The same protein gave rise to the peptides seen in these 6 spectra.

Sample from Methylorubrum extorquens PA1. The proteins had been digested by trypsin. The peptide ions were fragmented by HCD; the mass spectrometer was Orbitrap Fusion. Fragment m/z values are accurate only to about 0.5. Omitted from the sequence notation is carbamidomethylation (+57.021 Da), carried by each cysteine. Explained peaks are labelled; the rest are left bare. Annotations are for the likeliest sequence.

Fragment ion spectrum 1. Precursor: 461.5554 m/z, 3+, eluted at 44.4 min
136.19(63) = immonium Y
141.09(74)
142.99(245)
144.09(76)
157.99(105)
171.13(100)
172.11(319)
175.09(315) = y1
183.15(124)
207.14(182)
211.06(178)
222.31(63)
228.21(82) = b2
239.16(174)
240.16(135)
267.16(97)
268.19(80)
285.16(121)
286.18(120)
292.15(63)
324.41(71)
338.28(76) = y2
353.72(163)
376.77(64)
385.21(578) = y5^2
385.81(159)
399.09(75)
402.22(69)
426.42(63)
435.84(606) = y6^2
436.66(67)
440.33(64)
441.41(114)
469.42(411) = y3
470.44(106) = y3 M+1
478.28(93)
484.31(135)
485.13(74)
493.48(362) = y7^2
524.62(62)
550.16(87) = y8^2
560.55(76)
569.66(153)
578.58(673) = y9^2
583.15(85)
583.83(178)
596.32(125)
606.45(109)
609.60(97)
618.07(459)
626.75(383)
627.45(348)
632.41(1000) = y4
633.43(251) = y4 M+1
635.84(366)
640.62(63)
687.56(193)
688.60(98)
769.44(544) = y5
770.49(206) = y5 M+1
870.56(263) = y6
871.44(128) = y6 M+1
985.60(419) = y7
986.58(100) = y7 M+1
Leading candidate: INGLDTHYMYR
Estimated confidence: 99%
Close rivals: none

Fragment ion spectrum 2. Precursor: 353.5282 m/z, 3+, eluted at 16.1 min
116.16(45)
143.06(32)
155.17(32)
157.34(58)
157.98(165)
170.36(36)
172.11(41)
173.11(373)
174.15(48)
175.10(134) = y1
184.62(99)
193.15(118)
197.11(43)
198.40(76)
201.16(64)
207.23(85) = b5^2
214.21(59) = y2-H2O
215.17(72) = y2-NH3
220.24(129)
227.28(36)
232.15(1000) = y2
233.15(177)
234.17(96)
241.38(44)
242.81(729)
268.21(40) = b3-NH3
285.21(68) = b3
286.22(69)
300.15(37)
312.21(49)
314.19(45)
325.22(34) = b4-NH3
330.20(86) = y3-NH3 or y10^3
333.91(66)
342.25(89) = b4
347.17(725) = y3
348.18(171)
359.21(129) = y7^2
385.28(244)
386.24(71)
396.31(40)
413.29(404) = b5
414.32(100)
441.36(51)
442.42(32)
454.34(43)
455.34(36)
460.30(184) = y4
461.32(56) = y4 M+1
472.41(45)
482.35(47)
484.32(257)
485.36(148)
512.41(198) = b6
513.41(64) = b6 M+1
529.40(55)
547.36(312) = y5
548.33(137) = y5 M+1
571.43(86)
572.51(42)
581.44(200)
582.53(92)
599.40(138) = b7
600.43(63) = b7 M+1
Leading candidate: AGRGAVSLDGR
Estimated confidence: 99%
Close rivals: none

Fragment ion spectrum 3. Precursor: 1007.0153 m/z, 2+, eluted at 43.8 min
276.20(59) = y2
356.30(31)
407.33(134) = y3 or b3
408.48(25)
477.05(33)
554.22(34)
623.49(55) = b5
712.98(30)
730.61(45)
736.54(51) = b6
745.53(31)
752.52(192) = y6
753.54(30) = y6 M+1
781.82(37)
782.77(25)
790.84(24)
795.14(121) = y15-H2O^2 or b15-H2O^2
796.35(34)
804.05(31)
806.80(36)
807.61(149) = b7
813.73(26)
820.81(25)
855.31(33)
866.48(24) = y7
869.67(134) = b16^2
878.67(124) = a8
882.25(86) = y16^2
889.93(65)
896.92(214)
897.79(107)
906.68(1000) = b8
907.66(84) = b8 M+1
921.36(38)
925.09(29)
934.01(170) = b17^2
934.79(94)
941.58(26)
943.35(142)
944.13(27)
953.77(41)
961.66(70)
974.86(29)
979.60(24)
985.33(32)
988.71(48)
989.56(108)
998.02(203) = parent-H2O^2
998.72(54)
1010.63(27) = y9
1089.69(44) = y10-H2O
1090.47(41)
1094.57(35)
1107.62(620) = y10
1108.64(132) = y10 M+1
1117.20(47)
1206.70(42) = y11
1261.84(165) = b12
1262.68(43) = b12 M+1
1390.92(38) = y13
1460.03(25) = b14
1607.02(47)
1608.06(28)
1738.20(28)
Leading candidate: LHRSELAVPGSNPTFMEK
Estimated confidence: 99%
Close rivals: none

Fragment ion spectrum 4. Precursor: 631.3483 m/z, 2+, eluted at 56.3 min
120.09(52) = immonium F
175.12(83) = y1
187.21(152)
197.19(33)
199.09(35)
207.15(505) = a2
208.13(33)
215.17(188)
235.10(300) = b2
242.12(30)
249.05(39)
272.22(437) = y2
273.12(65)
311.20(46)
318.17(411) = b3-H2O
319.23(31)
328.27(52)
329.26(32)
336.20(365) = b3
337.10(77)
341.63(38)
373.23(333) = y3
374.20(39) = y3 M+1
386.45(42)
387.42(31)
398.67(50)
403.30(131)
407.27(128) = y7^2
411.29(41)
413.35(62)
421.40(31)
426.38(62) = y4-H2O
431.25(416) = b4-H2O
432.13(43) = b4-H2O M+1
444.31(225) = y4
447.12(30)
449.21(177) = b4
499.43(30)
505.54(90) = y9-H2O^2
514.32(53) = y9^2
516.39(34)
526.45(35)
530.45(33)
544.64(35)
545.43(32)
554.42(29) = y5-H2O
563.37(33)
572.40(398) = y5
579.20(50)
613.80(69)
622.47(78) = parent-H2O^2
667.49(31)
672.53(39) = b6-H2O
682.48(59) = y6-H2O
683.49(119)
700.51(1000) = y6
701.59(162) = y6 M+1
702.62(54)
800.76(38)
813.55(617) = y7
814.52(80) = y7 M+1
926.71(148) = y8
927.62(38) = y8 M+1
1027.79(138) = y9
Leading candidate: SFTLIQQATPR
Estimated confidence: 99%
Close rivals: none

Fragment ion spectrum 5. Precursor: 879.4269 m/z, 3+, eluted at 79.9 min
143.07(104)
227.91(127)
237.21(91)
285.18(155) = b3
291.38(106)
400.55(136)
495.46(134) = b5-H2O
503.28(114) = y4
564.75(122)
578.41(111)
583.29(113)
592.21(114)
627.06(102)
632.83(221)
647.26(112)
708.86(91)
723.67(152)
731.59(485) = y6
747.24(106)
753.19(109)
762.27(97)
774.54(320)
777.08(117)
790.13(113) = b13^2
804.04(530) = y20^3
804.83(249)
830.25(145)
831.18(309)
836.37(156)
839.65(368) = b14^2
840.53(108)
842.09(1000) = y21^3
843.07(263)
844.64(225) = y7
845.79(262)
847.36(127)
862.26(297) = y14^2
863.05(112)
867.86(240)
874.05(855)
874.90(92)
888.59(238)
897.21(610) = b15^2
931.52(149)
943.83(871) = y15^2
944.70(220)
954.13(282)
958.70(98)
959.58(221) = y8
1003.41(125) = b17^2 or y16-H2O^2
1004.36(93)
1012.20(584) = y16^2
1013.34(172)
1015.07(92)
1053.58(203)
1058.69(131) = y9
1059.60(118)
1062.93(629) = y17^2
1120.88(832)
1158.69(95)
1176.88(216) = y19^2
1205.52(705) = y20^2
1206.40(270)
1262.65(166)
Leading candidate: INGLDTHYMYRDVVDIVEACPR
Estimated confidence: 99%
Close rivals: none

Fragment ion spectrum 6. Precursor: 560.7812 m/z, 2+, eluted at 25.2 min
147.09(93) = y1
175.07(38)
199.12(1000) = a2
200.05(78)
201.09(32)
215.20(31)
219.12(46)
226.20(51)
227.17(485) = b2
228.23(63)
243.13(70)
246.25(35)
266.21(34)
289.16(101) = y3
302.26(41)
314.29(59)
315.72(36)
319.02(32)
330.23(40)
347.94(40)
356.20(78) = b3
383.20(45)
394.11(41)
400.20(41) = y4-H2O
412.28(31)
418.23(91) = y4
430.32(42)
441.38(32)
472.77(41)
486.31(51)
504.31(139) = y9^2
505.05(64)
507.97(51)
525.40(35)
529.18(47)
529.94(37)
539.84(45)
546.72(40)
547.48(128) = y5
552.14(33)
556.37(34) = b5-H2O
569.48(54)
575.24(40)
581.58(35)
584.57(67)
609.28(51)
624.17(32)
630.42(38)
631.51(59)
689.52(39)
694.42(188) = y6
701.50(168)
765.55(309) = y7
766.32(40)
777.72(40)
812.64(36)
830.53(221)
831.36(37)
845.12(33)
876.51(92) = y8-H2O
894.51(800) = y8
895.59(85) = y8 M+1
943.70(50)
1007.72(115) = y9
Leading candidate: ILEAM(+15.99)EEAAK
Estimated confidence: 99%
Close rivals: none

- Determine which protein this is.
  CoA ester lyase (mclA, P71503).

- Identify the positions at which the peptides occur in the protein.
  SFTLIQQATPR (2-12), LHRSELAVPGSNPTFMEK (13-30), INGLDTHYMYR (77-87), INGLDTHYMYRDVVDIVEACPR (77-98), ILEAMEEAAK (281-290), AGRGAVSLDGR (291-301).

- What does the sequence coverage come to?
  In residues: 72 of 324, or 22%.